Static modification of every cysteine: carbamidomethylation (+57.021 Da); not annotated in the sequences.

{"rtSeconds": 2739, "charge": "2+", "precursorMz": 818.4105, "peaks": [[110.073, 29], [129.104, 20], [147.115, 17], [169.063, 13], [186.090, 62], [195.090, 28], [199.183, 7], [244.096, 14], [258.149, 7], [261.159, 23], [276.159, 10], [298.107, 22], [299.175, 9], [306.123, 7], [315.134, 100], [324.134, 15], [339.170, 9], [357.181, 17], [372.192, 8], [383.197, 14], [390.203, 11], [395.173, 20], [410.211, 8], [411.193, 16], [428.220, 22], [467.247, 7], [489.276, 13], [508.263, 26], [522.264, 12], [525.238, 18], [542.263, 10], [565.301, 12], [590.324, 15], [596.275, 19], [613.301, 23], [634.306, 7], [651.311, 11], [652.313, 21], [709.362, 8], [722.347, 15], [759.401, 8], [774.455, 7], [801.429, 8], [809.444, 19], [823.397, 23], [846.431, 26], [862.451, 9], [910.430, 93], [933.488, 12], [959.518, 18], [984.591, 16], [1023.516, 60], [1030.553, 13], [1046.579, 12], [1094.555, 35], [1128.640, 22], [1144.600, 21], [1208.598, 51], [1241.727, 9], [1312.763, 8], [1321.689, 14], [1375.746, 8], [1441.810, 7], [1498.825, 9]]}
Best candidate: ANELNALSTAEM[Oxidation]VEK
Match probability: 99%
Explained intensity: 67% | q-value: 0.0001 | From protein: Large ribosomal subunit protein uL29 (rpmC, A0AAW9K7R5) | Species: Carnobacterium maltaromaticum | Stretches of unproven order: A1-N2, M12-V13
Ion assignments:
| m/z | ion |
|---|---|
| 147.115 | y1 |
| 276.159 | y2 |
| 522.264 | y4 |
| 651.311 | y5 |
| 722.347 | y6 |
| 823.397 | y7 |
| 910.430 | y8 |
| 1023.516 | y9 |
| 1094.555 | y10 |
| 1208.598 | y11 |
| 1321.689 | y12 |
| 186.090 | b2 |
| 315.134 | b3 |
| 428.220 | b4 |
| 542.263 | b5 |
| 613.301 | b6 |
| 129.104 | y1-H2O |
| 258.149 | y2-H2O |
| 759.401 | y7-CH4SO |
| 846.431 | y8-CH4SO |
| 959.518 | y9-CH4SO |
| 1030.553 | y10-CH4SO |
| 1144.600 | y11-CH4SO |
| 169.063 | b2-NH3 |
| 298.107 | b3-NH3 |
| 410.211 | b4-H2O |
| 411.193 | b4-NH3 |
| 525.238 | b5-NH3 |
| 596.275 | b6-NH3 |
| 709.362 | b7-NH3 |
| 244.096 | int. NE |
| 299.175 | int. LNA |
| 339.170 | int. NEL-H2O |
| 357.181 | int. NEL |
Probably mixed in: HGEALGSPIALTVENK (2+), giving b2 195.090, y2 261.159, b3 324.134, y3 390.203, b4 395.173, y4 489.276, y5 590.324, b7 652.313, b9 862.451, b10 933.488, y9 984.591, b11 1046.579, y11 1128.640, y12 1241.727, y13 1312.763, b14 1375.746, y14 1441.810, y15 1498.825

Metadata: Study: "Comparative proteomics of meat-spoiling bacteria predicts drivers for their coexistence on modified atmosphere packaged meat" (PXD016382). Experimental condition: material: bacterial cells; medium: meat simulation medium; time: exponential growth phase. The proteins had been digested by trypsin. Acquired on Q Exactive HF-X with HCD.